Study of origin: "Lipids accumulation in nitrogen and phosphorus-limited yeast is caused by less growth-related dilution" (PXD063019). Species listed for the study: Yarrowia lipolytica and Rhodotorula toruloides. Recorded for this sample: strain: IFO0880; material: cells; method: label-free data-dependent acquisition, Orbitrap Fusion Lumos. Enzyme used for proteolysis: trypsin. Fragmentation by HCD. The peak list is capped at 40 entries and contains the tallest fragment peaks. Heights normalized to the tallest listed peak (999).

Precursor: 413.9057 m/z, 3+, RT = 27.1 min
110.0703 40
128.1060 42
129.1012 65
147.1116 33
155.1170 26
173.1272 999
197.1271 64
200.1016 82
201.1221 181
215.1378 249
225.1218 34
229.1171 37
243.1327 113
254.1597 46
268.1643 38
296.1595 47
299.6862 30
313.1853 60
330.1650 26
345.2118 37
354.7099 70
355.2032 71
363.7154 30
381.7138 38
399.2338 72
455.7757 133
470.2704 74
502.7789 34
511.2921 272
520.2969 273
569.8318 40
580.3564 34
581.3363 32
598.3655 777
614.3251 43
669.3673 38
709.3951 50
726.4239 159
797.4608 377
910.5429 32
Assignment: TVELAQPRPTK
Probability: 0.99
Competing matches: none
PTMs: none; Elemental formula: C54H94N16O17; Calculated mass: 1238.6983 Da; Share of listed intensity explained: 90%; Neutral mass: 1238.695 Da; Order not fixed by the main ion series: P7-R8, P9-T10
Peak annotations: y(1)-H2O (129.1012) | y(1) (147.1116) | a(2) (173.1272) | int AQ (200.1016) | b(2) (201.1221) | int EL-CO (215.1378) | int EL-H2O (225.1218) | int VE (229.1171) | int EL (243.1327) | int PR (254.1597) | y(5)²⁺ (299.6862) | int LAQ (313.1853) | b(3) (330.1650) | y(3) (345.2118) | y(6)-H2O²⁺ (354.7099) | y(6)-NH3²⁺ (355.2032) | y(6)²⁺ (363.7154) | y(7)²⁺ (399.2338) | y(8)²⁺ (455.7757) | y(9)-H2O²⁺ (511.2921) | y(9)²⁺ (520.2969) | y(10)²⁺ (569.8318) | y(5)-H2O (580.3564) | y(5)-NH3 (581.3363) | y(5) (598.3655) | y(6)-NH3 (709.3951) | y(6) (726.4239) | y(7) (797.4608) | y(8) (910.5429)